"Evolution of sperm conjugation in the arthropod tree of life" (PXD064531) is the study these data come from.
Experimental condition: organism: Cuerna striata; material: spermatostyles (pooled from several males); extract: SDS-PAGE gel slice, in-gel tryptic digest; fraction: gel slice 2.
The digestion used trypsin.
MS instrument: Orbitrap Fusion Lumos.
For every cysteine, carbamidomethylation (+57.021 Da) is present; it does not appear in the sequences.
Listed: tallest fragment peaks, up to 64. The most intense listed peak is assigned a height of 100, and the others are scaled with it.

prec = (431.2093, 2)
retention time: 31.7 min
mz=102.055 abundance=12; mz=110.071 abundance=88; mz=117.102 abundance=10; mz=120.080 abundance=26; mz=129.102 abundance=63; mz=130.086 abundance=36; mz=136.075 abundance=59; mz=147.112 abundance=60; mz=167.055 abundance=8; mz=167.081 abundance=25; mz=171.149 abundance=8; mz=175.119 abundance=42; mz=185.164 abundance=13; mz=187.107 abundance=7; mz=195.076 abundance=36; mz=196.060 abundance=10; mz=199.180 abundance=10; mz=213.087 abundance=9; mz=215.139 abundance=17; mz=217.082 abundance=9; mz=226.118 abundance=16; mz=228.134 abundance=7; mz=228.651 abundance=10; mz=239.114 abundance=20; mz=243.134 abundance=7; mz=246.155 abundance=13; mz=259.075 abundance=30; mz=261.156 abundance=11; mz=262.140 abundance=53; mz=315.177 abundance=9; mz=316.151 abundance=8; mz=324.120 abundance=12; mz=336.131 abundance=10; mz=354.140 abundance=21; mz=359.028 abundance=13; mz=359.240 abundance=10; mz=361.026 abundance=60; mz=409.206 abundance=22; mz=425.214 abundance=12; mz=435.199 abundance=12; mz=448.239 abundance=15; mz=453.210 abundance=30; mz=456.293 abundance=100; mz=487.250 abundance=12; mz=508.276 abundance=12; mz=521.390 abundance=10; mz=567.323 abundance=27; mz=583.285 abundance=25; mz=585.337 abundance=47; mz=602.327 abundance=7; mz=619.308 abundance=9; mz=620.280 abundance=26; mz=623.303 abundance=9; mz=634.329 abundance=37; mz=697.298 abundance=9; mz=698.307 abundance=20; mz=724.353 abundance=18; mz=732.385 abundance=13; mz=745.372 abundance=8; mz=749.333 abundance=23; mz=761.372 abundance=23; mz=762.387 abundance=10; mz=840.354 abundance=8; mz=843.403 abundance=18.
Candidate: HTDVFDK
Probability: 99%
Molecular formula: C38H56N10O13 | Precursor error: +1.4 ppm | Share of listed intensity explained: 36% | Bond coverage: 6 of 6 | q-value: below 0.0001 | Order not shown by the fragments: none
What each peak is: 110.071: imm(H) | 129.102: y1-H2O | 147.112: y1 | 262.140: y2 | 130.086: y1-NH3 | 453.210: b4 | 120.080: imm(F) | 409.206: y3 | 354.140: b3 | 239.114: b2 | 724.353: y6 | 508.276: y4 | 435.199: b4-H2O | 425.214: a4 | 336.131: b3-H2O | 697.298: b6-H2O | 623.303: y5 | 316.151: internal TDV